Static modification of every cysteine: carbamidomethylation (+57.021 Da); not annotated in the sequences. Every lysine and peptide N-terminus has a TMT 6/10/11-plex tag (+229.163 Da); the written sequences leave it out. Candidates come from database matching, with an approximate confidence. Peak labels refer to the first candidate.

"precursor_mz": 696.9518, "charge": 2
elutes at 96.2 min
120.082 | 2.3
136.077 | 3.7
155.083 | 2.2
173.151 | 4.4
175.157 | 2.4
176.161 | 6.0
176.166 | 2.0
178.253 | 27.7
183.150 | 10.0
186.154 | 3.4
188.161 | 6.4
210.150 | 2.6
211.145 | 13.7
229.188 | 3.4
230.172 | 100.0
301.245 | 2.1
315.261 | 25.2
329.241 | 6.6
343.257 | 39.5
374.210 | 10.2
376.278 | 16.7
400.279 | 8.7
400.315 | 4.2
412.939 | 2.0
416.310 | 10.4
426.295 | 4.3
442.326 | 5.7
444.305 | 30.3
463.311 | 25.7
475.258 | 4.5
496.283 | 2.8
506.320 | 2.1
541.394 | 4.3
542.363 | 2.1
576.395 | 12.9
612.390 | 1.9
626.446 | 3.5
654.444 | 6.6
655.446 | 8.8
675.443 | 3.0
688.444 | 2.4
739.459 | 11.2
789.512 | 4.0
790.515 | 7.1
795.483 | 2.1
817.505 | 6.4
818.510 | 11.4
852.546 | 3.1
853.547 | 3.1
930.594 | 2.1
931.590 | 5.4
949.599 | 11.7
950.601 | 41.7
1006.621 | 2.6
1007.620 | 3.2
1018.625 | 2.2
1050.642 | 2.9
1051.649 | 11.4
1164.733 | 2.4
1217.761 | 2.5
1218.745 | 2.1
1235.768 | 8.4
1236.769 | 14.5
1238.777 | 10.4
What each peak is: 136.077 -> Y immonium, 230.172 -> cleaved tag, 315.261 -> a1, 343.257 -> b1, 374.210 -> int(PLY), 376.278 -> y1, 416.310 -> a2, 426.295 -> b2-H2O, 444.305 -> b2, 463.311 -> y2, 475.258 -> int(TPLY), 576.395 -> y3, 626.446 -> a4, 654.444 -> b4, 688.444 -> p-NH3^2+, 739.459 -> y4, 789.512 -> a5, 817.505 -> b5, 852.546 -> y5, 853.547 -> y5 isotope, 930.594 -> b6, 931.590 -> y6-H2O, 949.599 -> y6, 1050.642 -> y7
Possible peptides:
- LTPLYISK	high
Modified residues: only the fixed ones | Formula: C61[13C]8H115N11[15N]2O16 | Precursor mass error: +6.9 ppm | Backbone bonds with an ion: 7 of 7 | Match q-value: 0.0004 | Organism: Desulfitobacterium hafniense

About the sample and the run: Species sampled: Desulfitobacterium hafniense DCB-2. Experimental condition: strain: DCB-2; material: cells; extract: OFF-Gel peptide fraction; fraction: 12. The protease used was trypsin. Instrument = Orbitrap Fusion Lumos; fragmentation = HCD.